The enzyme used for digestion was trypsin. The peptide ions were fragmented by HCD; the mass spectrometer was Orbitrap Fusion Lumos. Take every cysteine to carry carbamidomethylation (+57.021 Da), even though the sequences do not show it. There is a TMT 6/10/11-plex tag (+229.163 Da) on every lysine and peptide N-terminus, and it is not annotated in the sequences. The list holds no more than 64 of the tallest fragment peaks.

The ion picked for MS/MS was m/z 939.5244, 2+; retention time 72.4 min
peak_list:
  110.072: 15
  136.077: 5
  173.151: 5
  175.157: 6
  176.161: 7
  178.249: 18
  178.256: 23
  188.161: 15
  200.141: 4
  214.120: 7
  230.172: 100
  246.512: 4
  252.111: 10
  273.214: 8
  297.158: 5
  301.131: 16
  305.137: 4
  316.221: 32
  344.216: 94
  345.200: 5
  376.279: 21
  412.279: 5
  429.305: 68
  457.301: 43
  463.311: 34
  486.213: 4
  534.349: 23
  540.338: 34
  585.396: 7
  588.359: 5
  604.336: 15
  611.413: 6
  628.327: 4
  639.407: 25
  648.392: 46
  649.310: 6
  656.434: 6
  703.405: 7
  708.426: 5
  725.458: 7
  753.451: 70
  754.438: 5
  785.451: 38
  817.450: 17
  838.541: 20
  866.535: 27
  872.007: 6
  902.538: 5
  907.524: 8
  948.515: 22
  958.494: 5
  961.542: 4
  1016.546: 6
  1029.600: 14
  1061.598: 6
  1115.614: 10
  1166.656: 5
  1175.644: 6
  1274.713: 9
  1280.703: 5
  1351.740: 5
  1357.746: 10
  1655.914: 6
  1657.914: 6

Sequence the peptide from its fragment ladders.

Charge 2+ and m/z 939.5244 put the neutral mass of the precursor at 1877.034 Da.

y ladder, starting at 19.018 for water plus a proton, read from the C-terminus:
y1 376.279: +357.261 = K(+229.16)
y2 463.311: +87.032 = S
y3 534.349: +71.038 = A
y4 648.392: +114.043 = N
y5 785.451: +137.059 = H
y6 948.515: +163.064 = Y
y7 1061.598: +113.083 = L/I
y8 1175.644: +114.046 = N
y9 1274.713: +99.069 = V
MH+ minus the last y ion: 603.33 = a gap of unknown composition

We read the b series from the N-terminus, starting from a proton (1.007):
b1 344.216: +343.209 = N with the terminal +229.16
b2 457.301: +113.085 = L/I
b3 604.336: +147.035 = M(+15.99)
b4 703.405: +99.069 = V
b5 817.450: +114.045 = N

For the matched peptide, NIM[+15.9949]VNIYHNASK, the calculated mass is 1877.023 Da. Telling L from I takes more than these masses.

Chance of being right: 99%
Peak identities:
376.279,y1
463.311,y2
534.349,y3
648.392,y4
785.451,y5
948.515,y6
1061.598,y7
1175.644,y8
1274.713,y9
344.216,b1
457.301,b2
604.336,b3
703.405,b4
817.450,b5
1357.746,y10-CH4SO
540.338,b3-CH4SO
639.407,b4-CH4SO
753.451,b5-CH4SO
866.535,b6-CH4SO
1029.600,b7-CH4SO
1166.656,b8-CH4SO
1280.703,b9-CH4SO
1351.740,b10-CH4SO
316.221,a1
429.305,a2
907.524,precursor-CH4SO++
214.120,internal-VN
252.111,internal-HN
301.131,internal-YH
486.213,internal-YHNA
110.072,immonium H
136.077,immonium Y
230.172,intact tag